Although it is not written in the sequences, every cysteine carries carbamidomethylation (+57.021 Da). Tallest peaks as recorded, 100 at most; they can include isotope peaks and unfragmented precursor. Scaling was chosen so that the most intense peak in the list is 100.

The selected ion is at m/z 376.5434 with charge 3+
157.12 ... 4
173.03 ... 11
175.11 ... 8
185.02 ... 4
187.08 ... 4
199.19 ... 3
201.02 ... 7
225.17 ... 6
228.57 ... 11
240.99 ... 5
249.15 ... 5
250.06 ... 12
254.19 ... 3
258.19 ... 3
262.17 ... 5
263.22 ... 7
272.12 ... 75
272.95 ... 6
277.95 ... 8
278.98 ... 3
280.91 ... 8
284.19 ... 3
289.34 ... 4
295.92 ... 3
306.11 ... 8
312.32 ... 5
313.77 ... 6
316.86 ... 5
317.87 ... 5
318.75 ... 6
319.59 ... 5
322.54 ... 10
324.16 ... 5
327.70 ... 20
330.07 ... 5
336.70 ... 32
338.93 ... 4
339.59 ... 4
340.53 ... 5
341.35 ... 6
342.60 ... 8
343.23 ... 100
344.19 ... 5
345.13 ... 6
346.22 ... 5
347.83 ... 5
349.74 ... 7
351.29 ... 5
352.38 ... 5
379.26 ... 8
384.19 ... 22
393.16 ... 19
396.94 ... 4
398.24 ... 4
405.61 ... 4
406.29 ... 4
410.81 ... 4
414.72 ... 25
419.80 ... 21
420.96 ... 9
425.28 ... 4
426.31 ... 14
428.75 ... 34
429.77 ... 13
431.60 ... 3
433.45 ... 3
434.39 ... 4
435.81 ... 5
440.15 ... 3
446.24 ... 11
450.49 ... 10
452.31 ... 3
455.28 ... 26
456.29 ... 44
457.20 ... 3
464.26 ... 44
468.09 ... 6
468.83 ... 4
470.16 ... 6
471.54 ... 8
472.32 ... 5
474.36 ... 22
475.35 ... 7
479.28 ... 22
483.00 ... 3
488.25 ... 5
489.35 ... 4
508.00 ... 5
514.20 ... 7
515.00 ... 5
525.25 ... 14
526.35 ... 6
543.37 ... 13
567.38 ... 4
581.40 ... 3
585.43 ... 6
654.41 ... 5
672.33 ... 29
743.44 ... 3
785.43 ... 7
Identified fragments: y1 175.11, y2 or b5 2+ 272.12, b6-H2O 2+ 327.70, b6 2+ 336.70, y3 343.23, b7-H2O 2+ 384.19, b7 2+ 393.16, b8-H2O 2+ 419.80, b8 2+ 428.75, y8-H2O 2+ 455.28, y4 456.29, y4 isotope 457.20, y8 2+ 464.26, b5-H2O 525.25, b5-H2O isotope 526.35, b5 543.37, y5 585.43, b6 672.33, b7 785.43
Assignment: SLRGEELAPR
Match confidence: 99%
Modifications: none; Chemical formula: C47H82N16O16; Explained intensity: 50%; Bond coverage: 6 of 9; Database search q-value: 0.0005

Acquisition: Species in the dataset: Mus musculus and Rattus norvegicus. Proteins were proteolysed with trypsin. The fragment scans are low resolution (about ±0.5 m/z).